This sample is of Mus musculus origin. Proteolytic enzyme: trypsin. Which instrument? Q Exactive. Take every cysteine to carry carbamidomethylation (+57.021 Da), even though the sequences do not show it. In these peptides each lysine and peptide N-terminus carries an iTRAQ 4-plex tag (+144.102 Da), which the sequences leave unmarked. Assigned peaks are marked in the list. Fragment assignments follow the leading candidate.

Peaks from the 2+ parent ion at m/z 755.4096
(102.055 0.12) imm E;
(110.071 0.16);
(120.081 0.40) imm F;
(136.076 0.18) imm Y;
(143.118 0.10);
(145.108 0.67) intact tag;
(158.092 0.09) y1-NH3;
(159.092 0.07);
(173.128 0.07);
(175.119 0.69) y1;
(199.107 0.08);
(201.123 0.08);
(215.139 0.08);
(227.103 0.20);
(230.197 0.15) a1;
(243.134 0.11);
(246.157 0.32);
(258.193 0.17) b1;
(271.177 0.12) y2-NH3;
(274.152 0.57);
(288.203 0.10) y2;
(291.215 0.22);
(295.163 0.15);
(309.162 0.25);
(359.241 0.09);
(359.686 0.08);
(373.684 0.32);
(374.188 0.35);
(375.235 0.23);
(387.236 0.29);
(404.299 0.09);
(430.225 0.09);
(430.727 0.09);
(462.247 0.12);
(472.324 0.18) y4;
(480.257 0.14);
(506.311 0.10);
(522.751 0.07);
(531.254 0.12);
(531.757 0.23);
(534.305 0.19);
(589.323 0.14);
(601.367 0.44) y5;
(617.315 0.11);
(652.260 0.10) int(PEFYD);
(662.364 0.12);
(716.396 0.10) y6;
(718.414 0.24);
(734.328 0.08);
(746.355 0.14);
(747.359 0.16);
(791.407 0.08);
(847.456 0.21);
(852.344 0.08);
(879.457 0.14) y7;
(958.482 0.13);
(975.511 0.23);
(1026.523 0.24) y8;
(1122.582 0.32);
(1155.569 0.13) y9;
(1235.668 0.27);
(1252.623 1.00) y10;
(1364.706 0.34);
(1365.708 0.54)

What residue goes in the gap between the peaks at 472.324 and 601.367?
Observed difference: 129.043. Matching residue: glutamate (E). Residue mass: 129.043.

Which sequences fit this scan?
LPEFYDEALLR (0.99)
Likely co-fragmented peptide: ELFQETLESLR (2+), giving 375.235 [y3], 387.236 [b2], 534.305 [b3], 662.364 [b4], 718.414 [y6], 791.407 [b5], 847.456 [y7], 975.511 [y8], 1122.582 [y9], 1235.668 [y10]